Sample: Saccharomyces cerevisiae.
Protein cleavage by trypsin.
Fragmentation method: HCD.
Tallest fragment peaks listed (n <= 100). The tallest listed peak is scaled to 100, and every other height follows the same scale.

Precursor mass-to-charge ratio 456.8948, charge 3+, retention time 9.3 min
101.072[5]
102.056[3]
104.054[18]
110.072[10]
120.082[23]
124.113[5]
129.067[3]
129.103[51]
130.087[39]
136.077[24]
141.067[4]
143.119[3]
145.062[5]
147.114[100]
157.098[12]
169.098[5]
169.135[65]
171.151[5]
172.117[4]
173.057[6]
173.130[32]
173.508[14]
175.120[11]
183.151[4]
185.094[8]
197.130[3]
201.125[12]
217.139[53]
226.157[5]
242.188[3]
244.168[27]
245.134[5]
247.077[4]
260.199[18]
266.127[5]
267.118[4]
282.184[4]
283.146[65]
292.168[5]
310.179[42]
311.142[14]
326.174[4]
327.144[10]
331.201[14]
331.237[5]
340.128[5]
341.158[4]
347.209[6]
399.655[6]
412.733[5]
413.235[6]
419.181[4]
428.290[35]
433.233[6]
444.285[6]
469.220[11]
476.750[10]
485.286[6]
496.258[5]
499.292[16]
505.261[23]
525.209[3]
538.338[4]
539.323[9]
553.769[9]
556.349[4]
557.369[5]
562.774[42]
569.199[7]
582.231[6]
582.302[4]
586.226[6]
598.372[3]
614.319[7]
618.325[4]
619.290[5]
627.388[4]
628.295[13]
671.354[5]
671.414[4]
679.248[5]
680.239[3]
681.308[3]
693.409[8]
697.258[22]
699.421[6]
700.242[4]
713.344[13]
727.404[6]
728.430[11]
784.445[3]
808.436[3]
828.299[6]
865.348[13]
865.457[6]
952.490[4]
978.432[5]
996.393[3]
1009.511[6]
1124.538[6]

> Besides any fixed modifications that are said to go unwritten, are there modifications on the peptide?
Yes. What should be reported: deamidation on N3.

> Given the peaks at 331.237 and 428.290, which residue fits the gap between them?
They sit 97.053 apart, and that matches proline (P) (residue mass 97.053).

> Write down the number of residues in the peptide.
A total of 13 residues.

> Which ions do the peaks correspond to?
{"101.072": "immonium Q", "104.054": "immonium M", "110.072": "immonium H", "129.103": "y1-H2O", "130.087": "y1-NH3", "147.114": "y1", "217.139": "a2", "242.188": "y2-H2O", "245.134": "b2", "260.199": "y2", "282.184": "internal PAL", "331.237": "y3", "347.209": "y6 2+", "428.290": "y4", "433.233": "y8 2+", "476.750": "y9 2+", "496.258": "y10-H2O 2+", "505.261": "y10 2+", "539.323": "y5-NH3", "553.769": "y11-H2O 2+", "556.349": "y5", "562.774": "y11 2+", "619.290": "y12-H2O 2+", "628.295": "y12 2+", "693.409": "y6", "808.436": "y7", "865.457": "y8", "952.490": "y9", "1009.511": "y10", "1124.538": "y11"}

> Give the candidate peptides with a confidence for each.
1) IMN[+0.9840]GSGDHQPALK [high]

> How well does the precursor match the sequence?
From the calculated m/z, 456.8907, an error of +8.9 ppm follows.

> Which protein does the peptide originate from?
Mitochondrial dicarboxylate transporter (DIC1, Q06143), residues 235 to 247.

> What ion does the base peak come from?
m/z 147.114: y1, the last residue (K), charge 1+.